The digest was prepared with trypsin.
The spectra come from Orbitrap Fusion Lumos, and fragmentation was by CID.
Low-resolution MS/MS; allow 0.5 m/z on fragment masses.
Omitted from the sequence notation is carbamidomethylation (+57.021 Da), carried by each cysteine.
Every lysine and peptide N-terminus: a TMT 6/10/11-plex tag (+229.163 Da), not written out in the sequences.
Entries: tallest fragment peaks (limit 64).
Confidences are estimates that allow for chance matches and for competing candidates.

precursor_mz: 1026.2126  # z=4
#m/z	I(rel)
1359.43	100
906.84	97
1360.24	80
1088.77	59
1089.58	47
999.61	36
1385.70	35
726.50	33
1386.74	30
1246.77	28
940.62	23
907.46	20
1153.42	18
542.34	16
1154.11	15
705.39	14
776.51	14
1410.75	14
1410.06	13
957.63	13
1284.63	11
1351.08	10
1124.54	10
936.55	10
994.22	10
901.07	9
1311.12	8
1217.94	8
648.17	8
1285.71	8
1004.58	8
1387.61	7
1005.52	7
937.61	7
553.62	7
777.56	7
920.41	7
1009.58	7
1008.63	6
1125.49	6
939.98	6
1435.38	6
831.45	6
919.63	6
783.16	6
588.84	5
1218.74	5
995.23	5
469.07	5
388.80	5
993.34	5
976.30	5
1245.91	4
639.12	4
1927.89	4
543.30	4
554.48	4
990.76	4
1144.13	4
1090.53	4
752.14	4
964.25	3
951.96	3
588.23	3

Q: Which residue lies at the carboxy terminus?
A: K = lysine.

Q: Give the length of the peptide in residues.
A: Length: 32 residues.

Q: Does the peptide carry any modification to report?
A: No, none.

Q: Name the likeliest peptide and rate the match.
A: QALYACSTCTPEGEEPAGICLACSYECHGSHK
Probability correct: 0.99
Runners-up: none

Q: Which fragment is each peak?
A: 542.34 -> b3 or y7++, 705.39 -> b4, 726.50 -> y17+++, 776.51 -> b5, 906.84 -> y22+++, 936.55 -> b6, 937.61 -> b6 iso1, 1004.58 -> y15++, 1088.77 -> y17++, 1124.54 -> b8, 1125.49 -> b8 iso1, 1144.13 -> y18-H2O++, 1153.42 -> y18++, 1217.94 -> y19++, 1284.63 -> b9, 1285.71 -> b9 iso1, 1359.43 -> y22++, 1385.70 -> b10, 1386.74 -> b10 iso1, 1410.06 -> y23++

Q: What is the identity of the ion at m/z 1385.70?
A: The ion at m/z 1385.70 is b10, corresponding to the first 10 residues (QALYACSTCT), charge 1+.

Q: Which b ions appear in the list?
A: b4, b5, b6, b8, b9 and b10.

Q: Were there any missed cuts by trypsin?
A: There are none.